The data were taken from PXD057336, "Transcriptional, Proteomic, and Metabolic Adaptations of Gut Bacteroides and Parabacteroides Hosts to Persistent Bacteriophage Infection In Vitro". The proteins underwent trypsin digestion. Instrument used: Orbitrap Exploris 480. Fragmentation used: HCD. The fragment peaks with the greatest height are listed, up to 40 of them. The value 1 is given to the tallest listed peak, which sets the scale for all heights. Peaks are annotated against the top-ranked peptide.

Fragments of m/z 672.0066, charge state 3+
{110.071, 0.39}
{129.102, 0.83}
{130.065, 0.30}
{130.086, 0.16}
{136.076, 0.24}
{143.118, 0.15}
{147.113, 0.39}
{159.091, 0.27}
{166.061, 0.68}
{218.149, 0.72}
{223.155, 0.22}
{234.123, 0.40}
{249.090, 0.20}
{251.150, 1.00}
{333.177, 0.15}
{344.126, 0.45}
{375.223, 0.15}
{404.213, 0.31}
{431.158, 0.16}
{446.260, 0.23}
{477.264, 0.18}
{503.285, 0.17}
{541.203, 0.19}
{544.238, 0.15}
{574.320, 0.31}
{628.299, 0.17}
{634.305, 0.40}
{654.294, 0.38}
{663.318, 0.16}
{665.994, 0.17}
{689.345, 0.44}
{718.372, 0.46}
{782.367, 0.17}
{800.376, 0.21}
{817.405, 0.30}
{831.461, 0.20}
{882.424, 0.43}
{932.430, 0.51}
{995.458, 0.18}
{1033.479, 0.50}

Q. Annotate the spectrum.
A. b2 at 251.150, y1-H2O at 129.102, y2 at 218.149, y9 at 932.430, y10 at 1033.479, y7 at 689.345, y16 2+ at 882.424, y17 3+ at 634.305, Imm-H at 110.071, y1 at 147.113, y4 at 404.213, y6 at 574.320, y8 at 817.405, Imm-W at 159.091, a2 at 223.155, y8-NH3 at 800.376, precursor-H2O 3+ at 665.994, y5 at 503.285, y14 2+ at 782.367, y1-NH3 at 130.086, y3 at 333.177

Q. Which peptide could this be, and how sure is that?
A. IHSLKDTWTDQDAVADAK, strong, 90%